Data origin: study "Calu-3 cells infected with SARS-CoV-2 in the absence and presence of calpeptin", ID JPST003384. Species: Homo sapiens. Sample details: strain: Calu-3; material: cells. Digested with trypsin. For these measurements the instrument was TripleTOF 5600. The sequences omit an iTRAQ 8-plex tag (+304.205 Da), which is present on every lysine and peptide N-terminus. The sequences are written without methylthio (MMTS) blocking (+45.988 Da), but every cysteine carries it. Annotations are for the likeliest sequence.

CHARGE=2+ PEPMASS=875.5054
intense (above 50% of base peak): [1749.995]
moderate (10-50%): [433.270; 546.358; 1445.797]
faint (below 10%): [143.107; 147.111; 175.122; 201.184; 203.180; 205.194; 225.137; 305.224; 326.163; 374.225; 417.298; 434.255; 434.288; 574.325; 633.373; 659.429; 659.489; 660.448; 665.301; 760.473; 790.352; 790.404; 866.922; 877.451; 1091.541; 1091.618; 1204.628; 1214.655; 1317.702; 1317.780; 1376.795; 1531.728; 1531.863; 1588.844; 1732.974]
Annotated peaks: 175.122 = y1 +R | 574.325 = y5 | 790.404 = y7 +SE | 877.451 = y8 +S | 433.270 = b1 +Q | 546.358 = b2 +L | 659.429 = b3 +L | 760.473 = b4 +T | 1376.795 = b10 | 1749.995 = parent
Proposed sequence: QLLTLSSELSQAR
Certainty: 99%
Close rivals: none close
Modified residues: only the fixed ones; Monoisotopic mass: 1748.9939 Da; Precursor error: +1.3 ppm; Bond coverage: 9 of 12; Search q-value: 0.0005; Protein's organism: Homo sapiens